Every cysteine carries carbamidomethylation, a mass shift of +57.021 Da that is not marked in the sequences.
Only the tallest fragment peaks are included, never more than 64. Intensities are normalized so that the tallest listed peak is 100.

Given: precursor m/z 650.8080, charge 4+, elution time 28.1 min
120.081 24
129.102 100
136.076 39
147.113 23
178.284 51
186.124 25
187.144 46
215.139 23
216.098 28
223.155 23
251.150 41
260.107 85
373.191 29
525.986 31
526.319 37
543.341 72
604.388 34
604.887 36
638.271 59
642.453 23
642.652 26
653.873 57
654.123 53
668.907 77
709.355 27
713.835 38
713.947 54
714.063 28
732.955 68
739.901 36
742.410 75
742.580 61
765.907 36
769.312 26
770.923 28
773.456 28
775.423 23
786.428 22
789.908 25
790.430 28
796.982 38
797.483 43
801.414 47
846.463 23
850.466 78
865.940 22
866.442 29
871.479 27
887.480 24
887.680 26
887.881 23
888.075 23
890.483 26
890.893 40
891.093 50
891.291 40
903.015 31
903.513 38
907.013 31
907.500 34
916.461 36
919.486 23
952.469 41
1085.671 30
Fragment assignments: 952.469 -> y8, 709.355 -> y12 2+, 801.414 -> y14 2+, 865.940 -> y15 2+, 916.461 -> y16 2+, 638.271 -> b5, 769.312 -> b6, 136.076 -> immonium Y, 866.442 -> y15 2+ isotope
Shortlist:
* HNWEAMTEAIQSHIGSLNWGYR: probable, 90%
Modifications: none; Molecular formula: C115H166N34O34S; Calculated monoisotopic mass: 2599.2026 Da; Error: +0.1 ppm; Explained intensity: 13%; Cleavages seen: 6 of 21; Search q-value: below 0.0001; From protein: Thioredoxin reductase 3 (Txnrd3, Q99MD6); Position in protein: 249-270; Observed mass: 2599.203 Da; Stretches of unproven order: H1-A5, A9-I10, Q11-I14, G15-R22

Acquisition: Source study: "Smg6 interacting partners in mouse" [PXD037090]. The analysed material came from Mus musculus. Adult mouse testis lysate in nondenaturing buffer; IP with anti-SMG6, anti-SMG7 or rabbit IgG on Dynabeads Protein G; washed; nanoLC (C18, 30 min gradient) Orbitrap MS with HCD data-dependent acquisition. Conditions of this sample: material: chromatoid body from testis; genotype: control (Smg6 floxed, Ngn3-Cre negative); extract: DDX4 immunoprecipitation (chromatoid body isolation). The protease here was trypsin. Data were collected with HCD fragmentation on LTQ Orbitrap Elite.